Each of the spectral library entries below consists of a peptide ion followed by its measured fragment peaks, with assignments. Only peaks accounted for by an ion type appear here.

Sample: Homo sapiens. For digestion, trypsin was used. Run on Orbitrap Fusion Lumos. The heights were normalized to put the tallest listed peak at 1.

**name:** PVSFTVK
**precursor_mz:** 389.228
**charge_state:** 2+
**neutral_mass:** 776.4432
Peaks
120.081  0.083 "Imm-F";
129.102  0.321 "y1-H2O";
130.086  0.235 "y1-NH3";
147.113  0.353 "y1";
169.134  1.000 "a2";
173.129  0.058 "internal TV-CO";
187.108  0.028 "internal VS";
197.128  0.205 "b2";
201.124  0.030 "internal TV";
207.114  0.056 "internal SF-CO";
228.171  0.021 "y2-H2O";
231.113  0.031 "internal FT-H2O";
235.108  0.107 "internal SF";
246.181  0.214 "y2";
249.125  0.017 "internal FT";
266.150  0.050 "b3-H2O";
284.161  0.073 "b3";
318.145  0.300 "internal SFT-H2O";
329.217  0.015 "y3-H2O";
336.156  0.213 "internal SFT";
347.230  0.186 "y3";
403.234  0.022 "a4";
413.219  0.036 "b4-H2O";
431.229  0.044 "b4";
435.223  0.090 "internal VSFT";
476.282  0.019 "y4-H2O";
494.298  0.069 "y4";
504.279  0.022 "a5";
514.268  0.115 "b5-H2O";
532.276  0.046 "b5";
563.318  0.057 "y5-H2O";
581.329  0.701 "y5";
613.330  0.017 "b6-H2O";
662.385  0.056 "y6-H2O";
680.398  0.457 "y6"
Match confidence: confident, 99%

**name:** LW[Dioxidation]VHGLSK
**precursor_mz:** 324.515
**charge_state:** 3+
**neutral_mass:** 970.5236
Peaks
110.072  0.918 "Imm-H";
129.103  0.897 "y1-H2O";
130.087  0.557 "y1-NH3";
147.113  0.481 "y1";
216.135  0.273 "y2-H2O";
217.119  0.043 "y2-NH3";
234.145  0.766 "y2";
258.145  0.056 "internal GLS";
262.154  0.113 "y5-H2O++";
271.159  0.834 "y5++";
294.157  0.194 "internal VHG";
308.172  0.369 "internal HGL";
320.693  0.141 "y6++";
347.230  0.169 "y3";
386.241  0.077 "y4-H2O";
395.204  0.226 "internal HGLS";
404.251  1.000 "y4";
407.243  0.088 "internal VHGL";
413.215  0.193 "b7++";
421.216  0.195 "y7-NH3++";
429.727  0.035 "y7++";
455.205  0.193 "internal W[Dioxidation]VH";
512.223  0.185 "internal W[Dioxidation]VHG";
523.300  0.182 "y5-H2O";
541.310  0.890 "y5";
597.316  0.088 "a5";
625.311  0.114 "b5";
640.379  0.279 "y6"
Match confidence: fairly confident, 90%